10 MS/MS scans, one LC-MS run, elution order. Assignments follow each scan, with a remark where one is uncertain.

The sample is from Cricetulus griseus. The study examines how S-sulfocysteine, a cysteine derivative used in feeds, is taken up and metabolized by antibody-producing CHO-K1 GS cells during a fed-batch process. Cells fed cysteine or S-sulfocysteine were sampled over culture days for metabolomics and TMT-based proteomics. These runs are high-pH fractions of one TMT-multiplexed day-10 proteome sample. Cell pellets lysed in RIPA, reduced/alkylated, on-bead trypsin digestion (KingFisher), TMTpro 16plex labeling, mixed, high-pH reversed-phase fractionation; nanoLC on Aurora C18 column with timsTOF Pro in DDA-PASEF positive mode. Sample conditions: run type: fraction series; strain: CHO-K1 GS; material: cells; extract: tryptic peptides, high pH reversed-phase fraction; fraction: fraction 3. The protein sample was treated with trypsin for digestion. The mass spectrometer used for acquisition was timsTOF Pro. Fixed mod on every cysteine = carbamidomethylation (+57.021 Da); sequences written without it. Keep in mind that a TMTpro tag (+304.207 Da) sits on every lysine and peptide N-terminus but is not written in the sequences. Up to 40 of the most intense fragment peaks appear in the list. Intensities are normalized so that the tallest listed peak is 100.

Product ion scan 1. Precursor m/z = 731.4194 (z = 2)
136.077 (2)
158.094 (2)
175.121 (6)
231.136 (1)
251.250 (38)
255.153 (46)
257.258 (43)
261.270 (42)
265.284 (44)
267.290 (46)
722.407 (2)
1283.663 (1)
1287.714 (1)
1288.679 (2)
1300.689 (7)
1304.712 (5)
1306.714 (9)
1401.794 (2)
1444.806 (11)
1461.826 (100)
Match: KGNYSER
Probability correct: 0.60
Peak assignments: 136.077 = immonium Y; 158.094 = y1-NH3; 175.121 = y1; 722.407 = precursor-H2O++; 1287.714 = b6; 1461.826 = precursor

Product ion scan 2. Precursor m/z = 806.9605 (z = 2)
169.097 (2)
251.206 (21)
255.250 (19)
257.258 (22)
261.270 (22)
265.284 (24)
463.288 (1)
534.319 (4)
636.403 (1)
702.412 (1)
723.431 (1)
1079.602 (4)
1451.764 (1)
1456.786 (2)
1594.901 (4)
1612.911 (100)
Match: ASAPATSSQGK
Probability correct: 0.90
Modifications: only the fixed ones
Error: -0.8 ppm
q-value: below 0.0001
Peak assignments: 463.288 = b2; 534.319 = b3; 636.403 = y3; 702.412 = b5; 723.431 = y4; 1079.602 = y8; 1612.911 = precursor

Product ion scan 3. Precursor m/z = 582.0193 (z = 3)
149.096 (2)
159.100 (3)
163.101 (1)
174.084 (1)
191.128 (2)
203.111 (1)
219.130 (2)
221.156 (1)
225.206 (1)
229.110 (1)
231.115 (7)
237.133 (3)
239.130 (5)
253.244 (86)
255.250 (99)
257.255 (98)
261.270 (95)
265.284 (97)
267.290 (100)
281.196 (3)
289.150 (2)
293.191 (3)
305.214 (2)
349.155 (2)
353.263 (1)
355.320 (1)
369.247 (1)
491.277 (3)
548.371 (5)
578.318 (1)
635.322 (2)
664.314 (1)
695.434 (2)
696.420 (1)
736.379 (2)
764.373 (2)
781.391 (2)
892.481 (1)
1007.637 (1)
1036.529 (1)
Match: ADSGEKPK
Probability correct: 0.90
Modifications: only the fixed ones
Error: +0.7 ppm
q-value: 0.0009
Peak assignments: 305.214 = tag ion; 491.277 = b2; 548.371 = y2; 736.379 = a5; 764.373 = b5

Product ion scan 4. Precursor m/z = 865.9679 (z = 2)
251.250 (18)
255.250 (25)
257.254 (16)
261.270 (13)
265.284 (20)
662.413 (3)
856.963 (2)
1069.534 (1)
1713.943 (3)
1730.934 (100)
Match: GGYGGSSQAPNK
Probability correct: 0.60
Peak assignments: 662.413 = y3; 856.963 = precursor-H2O++; 1069.534 = b9; 1730.934 = precursor

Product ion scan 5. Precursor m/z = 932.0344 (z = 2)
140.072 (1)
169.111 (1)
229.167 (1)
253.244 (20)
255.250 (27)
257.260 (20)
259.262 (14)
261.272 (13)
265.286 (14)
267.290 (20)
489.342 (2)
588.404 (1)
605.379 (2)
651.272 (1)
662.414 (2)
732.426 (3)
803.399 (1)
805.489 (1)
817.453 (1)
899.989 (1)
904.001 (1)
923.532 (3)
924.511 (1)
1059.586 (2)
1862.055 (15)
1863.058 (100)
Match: ALQDQAQAAGPGK
Probability correct: 0.90
Modifications: only the fixed ones
Error: +1.9 ppm
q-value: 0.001
Peak assignments: 489.342 = b2; 662.414 = y4; 732.426 = b4; 923.532 = precursor-NH3++; 1059.586 = b7; 1863.058 = precursor

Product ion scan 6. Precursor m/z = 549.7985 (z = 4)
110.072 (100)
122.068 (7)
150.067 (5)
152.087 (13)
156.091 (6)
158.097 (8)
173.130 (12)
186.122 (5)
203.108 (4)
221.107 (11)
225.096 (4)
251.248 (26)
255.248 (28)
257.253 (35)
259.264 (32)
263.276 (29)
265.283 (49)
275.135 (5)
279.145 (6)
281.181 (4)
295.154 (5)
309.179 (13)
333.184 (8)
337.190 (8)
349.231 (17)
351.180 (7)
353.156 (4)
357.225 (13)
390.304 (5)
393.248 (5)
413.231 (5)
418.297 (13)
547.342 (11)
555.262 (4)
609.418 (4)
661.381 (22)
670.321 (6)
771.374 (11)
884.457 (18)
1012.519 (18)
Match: LENVSLSHQLTETQHR
Probability correct: 0.90
Modifications: only the fixed ones
Error: +1.3 ppm
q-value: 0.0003
Peak assignments: 110.072 = immonium H; 295.154 = y2-NH3; 353.156 = int(SHQ); 390.304 = a1; 418.297 = b1; 547.342 = b2; 661.381 = b3; 670.321 = y5; 771.374 = y6; 884.457 = y7; 1012.519 = y8

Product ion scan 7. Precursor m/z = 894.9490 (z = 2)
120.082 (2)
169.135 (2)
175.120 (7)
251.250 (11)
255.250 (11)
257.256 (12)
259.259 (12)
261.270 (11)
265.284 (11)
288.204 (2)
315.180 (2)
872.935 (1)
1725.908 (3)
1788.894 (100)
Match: CSAFMTSPVTDLR
Probability correct: 0.60
Peak assignments: 120.082 = immonium F; 175.120 = y1; 288.204 = y2; 1788.894 = precursor

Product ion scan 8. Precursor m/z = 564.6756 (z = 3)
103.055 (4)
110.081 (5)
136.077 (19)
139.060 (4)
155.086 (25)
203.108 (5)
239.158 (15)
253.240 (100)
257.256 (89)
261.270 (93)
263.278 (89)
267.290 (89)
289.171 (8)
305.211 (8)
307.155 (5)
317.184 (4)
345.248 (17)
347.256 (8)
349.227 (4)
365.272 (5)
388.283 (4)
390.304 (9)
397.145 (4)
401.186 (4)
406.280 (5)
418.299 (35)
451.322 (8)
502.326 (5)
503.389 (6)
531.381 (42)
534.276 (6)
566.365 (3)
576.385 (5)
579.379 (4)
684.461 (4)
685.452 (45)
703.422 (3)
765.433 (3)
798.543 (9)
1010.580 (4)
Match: LLPGLEAENK
Probability correct: 0.99
Modifications: only the fixed ones
Error: -3.8 ppm
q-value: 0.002
Source protein: Dynein axonemal assembly factor 5 (Dnaaf5, A0A8C2M281)
Peak assignments: 390.304 = a1; 418.299 = b1; 451.322 = y1; 503.389 = a2; 531.381 = b2; 685.452 = b4; 765.433 = y4; 798.543 = b5

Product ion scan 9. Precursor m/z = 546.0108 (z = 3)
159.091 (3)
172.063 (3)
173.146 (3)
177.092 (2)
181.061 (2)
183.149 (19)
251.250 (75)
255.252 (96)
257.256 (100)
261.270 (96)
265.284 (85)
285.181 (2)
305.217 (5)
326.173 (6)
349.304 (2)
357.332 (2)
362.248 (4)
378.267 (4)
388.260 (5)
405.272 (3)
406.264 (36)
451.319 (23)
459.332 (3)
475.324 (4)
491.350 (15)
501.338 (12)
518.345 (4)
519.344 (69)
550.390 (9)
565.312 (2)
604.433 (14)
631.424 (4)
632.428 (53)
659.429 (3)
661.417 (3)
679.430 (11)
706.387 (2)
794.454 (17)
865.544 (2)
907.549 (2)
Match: TLIPIDEVK
Probability correct: 0.99
Modifications: only the fixed ones
Error: +0.1 ppm
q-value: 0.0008
Peak assignments: 326.173 = int(PID); 378.267 = a1; 406.264 = b1; 451.319 = y1; 491.350 = a2; 501.338 = b2-H2O; 519.344 = b2; 550.390 = y2; 604.433 = a3; 632.428 = b3; 661.417 = y3-H2O; 679.430 = y3; 794.454 = y4; 907.549 = y5

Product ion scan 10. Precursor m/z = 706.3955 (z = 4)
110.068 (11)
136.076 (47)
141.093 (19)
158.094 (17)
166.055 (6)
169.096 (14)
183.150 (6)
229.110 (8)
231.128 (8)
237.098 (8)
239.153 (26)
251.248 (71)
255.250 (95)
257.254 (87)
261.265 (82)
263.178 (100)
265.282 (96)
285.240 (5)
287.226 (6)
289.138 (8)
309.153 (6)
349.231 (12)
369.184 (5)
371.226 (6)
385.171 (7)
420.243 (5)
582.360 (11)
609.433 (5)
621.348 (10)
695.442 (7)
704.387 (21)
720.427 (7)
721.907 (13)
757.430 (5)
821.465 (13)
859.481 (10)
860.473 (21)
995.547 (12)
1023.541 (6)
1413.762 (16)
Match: NDLGVGYLLMGDNDSAKK
Probability correct: 0.60
Peak assignments: 136.076 = immonium Y; 704.387 = b4; 721.907 = y8++; 860.473 = b6; 995.547 = a7; 1023.541 = b7